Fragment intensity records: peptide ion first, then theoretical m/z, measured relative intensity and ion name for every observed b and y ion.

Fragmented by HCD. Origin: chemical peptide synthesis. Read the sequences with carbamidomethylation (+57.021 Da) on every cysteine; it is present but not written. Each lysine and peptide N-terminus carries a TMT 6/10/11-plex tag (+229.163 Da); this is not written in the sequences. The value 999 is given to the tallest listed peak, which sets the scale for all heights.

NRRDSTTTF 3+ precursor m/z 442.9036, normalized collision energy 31
[166.09]=999 "y(1)"
[267.13]=265 "y(2)"
[328.71]=102 "b(3)^2"
[344.21]=20 "b(1)"
[386.22]=265 "b(4)^2"
[429.74]=61 "b(5)^2"
[480.26]=102 "b(6)^2"
[530.79]=265 "b(7)^2"
[581.31]=224 "b(8)^2"

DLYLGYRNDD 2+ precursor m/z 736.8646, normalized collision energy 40
[134.04]=30 "y(1)"
[249.07]=50 "y(2)"
[345.20]=999 "b(1)"
[363.11]=40 "y(3)"
[458.28]=559 "b(2)"
[519.22]=50 "y(4)"
[555.81]=120 "b(7)^2"
[612.83]=40 "b(8)^2"
[621.34]=789 "b(3)"
[670.35]=230 "b(9)^2"
[682.28]=40 "y(5)"
[734.43]=290 "b(4)"
[739.30]=130 "y(6)"
[791.45]=490 "b(5)"
[852.38]=90 "y(7)"
[954.51]=70 "b(6)"
[1015.45]=100 "y(8)"
[1128.53]=340 "y(9)"

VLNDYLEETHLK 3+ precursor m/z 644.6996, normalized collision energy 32
[313.71]=609 "y(3)^2"
[329.24]=100 "b(1)"
[364.24]=350 "y(4)^2"
[376.28]=839 "y(1)"
[428.76]=140 "y(5)^2"
[442.32]=60 "b(2)"
[489.36]=999 "y(2)"
[493.28]=130 "y(6)^2"
[549.82]=70 "y(7)^2"
[556.37]=60 "b(3)"
[626.42]=579 "y(3)"
[631.35]=170 "y(8)^2"
[671.39]=649 "b(4)"
[688.87]=20 "y(9)^2"
[722.37]=200 "b(10)^2"
[727.47]=270 "y(4)"
[745.89]=30 "y(10)^2"
[778.91]=100 "b(11)^2"
[802.43]=70 "y(11)^2"
[834.46]=539 "b(5)"
[856.51]=150 "y(5)"
[947.54]=290 "b(6)"
[985.55]=130 "y(6)"
[1076.58]=220 "b(7)"
[1098.64]=30 "y(7)"
[1205.63]=180 "b(8)"
[1306.67]=170 "b(9)"

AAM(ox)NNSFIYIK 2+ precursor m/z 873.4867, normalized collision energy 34
[301.21]=440 "b(1)"
[372.24]=320 "b(2)"
[376.28]=999 "y(1)"
[489.36]=460 "y(2)"
[519.28]=40 "b(3)"
[633.32]=30 "b(4)"
[652.42]=539 "y(3)"
[747.37]=60 "b(5)"
[765.51]=180 "y(4)"
[834.40]=70 "b(6)"
[912.58]=90 "y(5)"
[981.47]=110 "b(7)"
[999.61]=120 "y(6)"
[1094.55]=120 "b(8)"
[1113.65]=90 "y(7)"
[1227.69]=60 "y(8)"
[1257.61]=70 "b(9)"

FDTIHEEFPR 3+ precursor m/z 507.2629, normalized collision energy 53
[175.12]=370 "y(1)"
[210.12]=20 "y(3)^2"
[272.17]=220 "y(2)"
[377.24]=250 "b(1)"
[419.24]=100 "y(3)"
[492.27]=999 "b(2)"
[548.28]=70 "y(4)"
[593.31]=210 "b(3)"
[677.33]=70 "y(5)"
[706.40]=50 "b(4)"
[814.38]=20 "y(6)"

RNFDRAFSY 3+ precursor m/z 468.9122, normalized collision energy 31
[182.08]=999 "y(1)"
[193.64]=246 "b(1)^2"
[250.66]=197 "b(2)^2"
[269.11]=557 "y(2)"
[324.19]=49 "b(3)^2"
[381.71]=819 "b(4)^2"
[386.27]=33 "b(1)"
[459.76]=82 "b(5)^2"
[495.28]=65 "b(6)^2"
[568.81]=213 "b(7)^2"
[612.33]=147 "b(8)^2"
[643.32]=393 "y(5)"
[758.35]=147 "y(6)"
[762.41]=98 "b(4)"
[905.42]=213 "y(7)"
[1019.46]=131 "y(8)"

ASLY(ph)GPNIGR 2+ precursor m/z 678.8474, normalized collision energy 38
[175.12]=959 "y(1)"
[232.14]=649 "y(2)"
[301.21]=999 "b(1)"
[345.22]=430 "y(3)"
[388.24]=649 "b(2)"
[459.27]=40 "y(4)"
[501.32]=609 "b(3)"
[556.32]=240 "y(5)"
[613.34]=370 "y(6)"
[744.35]=609 "b(4)"
[801.37]=709 "b(5)"
[856.37]=190 "y(7)"
[969.46]=280 "y(8)"
[1012.47]=619 "b(7)"
[1056.49]=599 "y(9)"
[1125.55]=110 "b(8)"
[1182.58]=390 "b(9)"

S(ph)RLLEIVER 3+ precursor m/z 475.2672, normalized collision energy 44
[175.12]=999 "y(1)"
[277.14]=60 "b(2)^2"
[304.16]=160 "y(2)"
[333.68]=20 "b(3)^2"
[390.22]=30 "b(4)^2"
[397.17]=20 "b(1)"
[403.23]=360 "y(3)"
[454.74]=80 "b(5)^2"
[514.32]=30 "y(8)^2"
[516.31]=450 "y(4)"
[645.36]=440 "y(5)"
[758.44]=220 "y(6)"
[871.52]=110 "y(7)"

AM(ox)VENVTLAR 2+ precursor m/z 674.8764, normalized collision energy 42
[175.12]=999 "y(1)"
[246.16]=130 "y(2)"
[301.21]=529 "b(1)"
[359.24]=130 "y(3)"
[448.24]=100 "b(2)"
[460.29]=100 "y(4)"
[547.31]=90 "b(3)"
[559.36]=70 "y(5)"
[673.40]=240 "y(6)"
[676.35]=80 "b(4)"
[790.40]=130 "b(5)"
[802.44]=110 "y(7)"
[889.47]=30 "b(6)"
[901.51]=150 "y(8)"
[990.51]=20 "b(7)"

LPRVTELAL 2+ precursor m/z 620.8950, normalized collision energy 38
[132.10]=290 "y(1)"
[203.14]=370 "y(2)"
[316.22]=20 "y(3)"
[343.25]=569 "b(1)"
[348.24]=40 "b(4)^2"
[398.77]=70 "b(5)^2"
[463.29]=999 "b(6)^2"
[519.83]=549 "b(7)^2"
[555.35]=609 "b(8)^2"
[596.41]=20 "b(3)"
[796.52]=10 "b(5)"
[898.54]=320 "y(8)"
[925.57]=130 "b(6)"
[1038.65]=60 "b(7)"
[1109.69]=30 "b(8)"

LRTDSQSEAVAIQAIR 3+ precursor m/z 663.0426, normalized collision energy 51
[175.12]=999 "y(1)"
[250.18]=110 "b(2)^2"
[288.20]=70 "y(2)"
[343.25]=430 "b(1)"
[358.22]=609 "b(4)^2"
[359.24]=80 "y(3)"
[401.73]=80 "b(5)^2"
[465.76]=130 "b(6)^2"
[487.30]=180 "y(4)"
[499.36]=50 "b(2)"
[509.28]=170 "b(7)^2"
[573.80]=619 "b(8)^2"
[600.38]=120 "y(5)"
[609.32]=270 "b(9)^2"
[658.85]=30 "b(10)^2"
[671.42]=190 "y(6)"
[715.43]=170 "b(4)"
[770.49]=60 "y(7)"
[802.46]=90 "b(5)"
[841.53]=70 "y(8)"
[1146.60]=70 "b(8)"
[1217.63]=50 "b(9)"

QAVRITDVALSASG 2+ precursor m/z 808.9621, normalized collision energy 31
[163.07]=200 "y(2)"
[234.11]=70 "y(3)"
[321.14]=60 "y(4)"
[358.23]=110 "b(1)"
[429.27]=40 "b(2)"
[434.22]=40 "y(5)"
[507.30]=679 "b(7)^2"
[528.33]=40 "b(3)"
[556.83]=170 "b(8)^2"
[592.35]=629 "b(9)^2"
[648.90]=869 "b(10)^2"
[684.44]=30 "b(4)"
[692.41]=999 "b(11)^2"
[727.93]=669 "b(12)^2"
[771.45]=599 "b(13)^2"
[1013.59]=110 "b(7)"
[1112.66]=80 "b(8)"
[1183.70]=170 "b(9)"
[1259.70]=60 "y(13)"
[1296.78]=150 "b(10)"
[1383.82]=40 "b(11)"